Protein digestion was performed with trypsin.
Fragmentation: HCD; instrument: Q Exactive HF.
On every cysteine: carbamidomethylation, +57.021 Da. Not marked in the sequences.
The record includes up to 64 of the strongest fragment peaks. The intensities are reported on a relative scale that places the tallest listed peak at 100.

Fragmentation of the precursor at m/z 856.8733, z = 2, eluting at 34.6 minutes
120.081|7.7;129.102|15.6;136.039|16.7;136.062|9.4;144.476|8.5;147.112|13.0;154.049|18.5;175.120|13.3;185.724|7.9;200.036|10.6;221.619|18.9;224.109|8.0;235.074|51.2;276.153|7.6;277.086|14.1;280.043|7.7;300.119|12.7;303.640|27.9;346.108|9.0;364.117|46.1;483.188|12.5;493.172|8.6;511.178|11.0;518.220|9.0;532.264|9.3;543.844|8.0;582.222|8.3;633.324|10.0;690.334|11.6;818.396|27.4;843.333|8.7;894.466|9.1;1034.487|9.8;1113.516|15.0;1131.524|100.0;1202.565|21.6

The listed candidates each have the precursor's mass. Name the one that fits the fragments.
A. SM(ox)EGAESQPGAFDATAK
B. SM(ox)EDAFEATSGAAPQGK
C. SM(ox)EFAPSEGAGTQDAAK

C; SM(ox)EFAPSEGAGTQDAAK. Series b and y, matched ions: 3 for A, 3 for B and 12 for C.

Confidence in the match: confident
Labelled peaks: 147.112 y1, 532.264 y5, 633.324 y6, 690.334 y7, 818.396 y9, 1034.487 y11, 1131.524 y12, 1202.565 y13, 235.074 b2, 364.117 b3, 511.178 b4, 582.222 b5, 129.102 y1-18, 1113.516 y12-18, 300.119 b3-64, 346.108 b3-18, 493.172 b4-18, 518.220 b5-64, 483.188 a4, 277.086 M(ox)E internal, 120.081 imm(F)